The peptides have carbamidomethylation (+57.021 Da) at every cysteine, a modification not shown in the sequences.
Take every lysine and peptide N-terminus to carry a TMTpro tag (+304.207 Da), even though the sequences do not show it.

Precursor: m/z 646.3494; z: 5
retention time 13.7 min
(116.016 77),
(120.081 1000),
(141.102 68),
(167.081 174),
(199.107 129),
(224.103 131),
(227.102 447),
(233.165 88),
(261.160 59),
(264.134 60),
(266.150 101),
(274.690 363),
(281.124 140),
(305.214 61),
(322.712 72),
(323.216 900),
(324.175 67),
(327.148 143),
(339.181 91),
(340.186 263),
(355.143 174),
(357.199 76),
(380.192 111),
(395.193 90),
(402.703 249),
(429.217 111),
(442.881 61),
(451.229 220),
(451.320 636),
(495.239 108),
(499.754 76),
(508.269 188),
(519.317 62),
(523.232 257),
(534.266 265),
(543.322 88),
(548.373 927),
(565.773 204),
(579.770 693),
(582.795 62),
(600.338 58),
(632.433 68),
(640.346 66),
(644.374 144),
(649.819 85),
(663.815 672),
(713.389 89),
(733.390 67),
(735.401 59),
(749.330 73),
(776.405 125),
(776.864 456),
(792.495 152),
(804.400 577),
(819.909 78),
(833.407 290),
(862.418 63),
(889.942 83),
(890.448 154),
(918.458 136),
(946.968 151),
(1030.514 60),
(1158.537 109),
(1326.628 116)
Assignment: THTCPPCPAPELLGGPSVFLFPPK
Assignment confidence: 99%
Modifications: only the fixed ones | Calculated monoisotopic mass: 3226.7168 Da | Precursor error: -1.9 ppm | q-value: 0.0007 | Measured neutral mass: 3226.711 Da | Order taken from the database: T1-H2, P8-A9, P10-E11, P16-L20
Matched peaks:
y1	451.32
y2	548.37
y2(2+)	274.69
y3(2+)	323.22
y4	792.50
b2	543.32
b3	644.37
b4	804.40
b4(2+)	402.70
b5(2+)	451.23
b6(2+)	499.75
b7	1158.54
b7(2+)	579.77
b9	1326.63
b9(2+)	663.82
b11(2+)	776.86
b12(2+)	833.41
b13(2+)	889.94
b14(2+)	918.46
b15(2+)	946.97
a4	776.41
internal PE-CO	199.11
internal PE	227.10
internal FL-CO	233.17
internal FL	261.16
internal PAP	266.15
internal PEL	340.19
internal CPP	355.14
internal PAPE	395.19
internal PPCPA	523.23
imm. F	120.08
tag ion	305.21
b13(2+)+i	890.45

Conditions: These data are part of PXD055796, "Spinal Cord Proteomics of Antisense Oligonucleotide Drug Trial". The analysed material came from Homo sapiens. Proteolytic enzyme: trypsin. Recorded with HCD fragmentation (instrument: Orbitrap Astral).